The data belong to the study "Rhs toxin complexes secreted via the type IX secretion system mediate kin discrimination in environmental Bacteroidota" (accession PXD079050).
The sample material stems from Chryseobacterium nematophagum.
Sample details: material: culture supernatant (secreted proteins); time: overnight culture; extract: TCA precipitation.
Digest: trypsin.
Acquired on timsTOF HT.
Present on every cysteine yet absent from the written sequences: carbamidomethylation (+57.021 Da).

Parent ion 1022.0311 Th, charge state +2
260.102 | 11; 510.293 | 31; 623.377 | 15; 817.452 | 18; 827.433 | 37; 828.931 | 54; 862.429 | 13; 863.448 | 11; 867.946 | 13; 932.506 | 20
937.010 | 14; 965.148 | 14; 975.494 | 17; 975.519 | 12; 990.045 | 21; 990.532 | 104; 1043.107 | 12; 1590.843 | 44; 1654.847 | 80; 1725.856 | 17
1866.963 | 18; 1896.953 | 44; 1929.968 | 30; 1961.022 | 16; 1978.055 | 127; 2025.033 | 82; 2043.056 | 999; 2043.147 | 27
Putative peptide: IGFAPTM[+15.9949]GALHNGHLSLYK (90%)
Chemical formula: C93H143N25O25S | Precursor mass error: +3.4 ppm | Bonds covered: 9 of 18 | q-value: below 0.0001 | Organism: Chryseobacterium nematophagum | Measured neutral mass: 2042.048 Da | Residues the ladder does not order: G2-F3, P5-A9, H11-N12, G13-H14, S16-Y18
Ions assigned:
2043.056  p
1654.847  y15
1590.843  y15-CH4SO
1896.953  b18
510.293  y4
1929.968  y18
817.452  y7
1725.856  y16
975.494  b10
623.377  y5
862.429  b9
863.448  y16^2+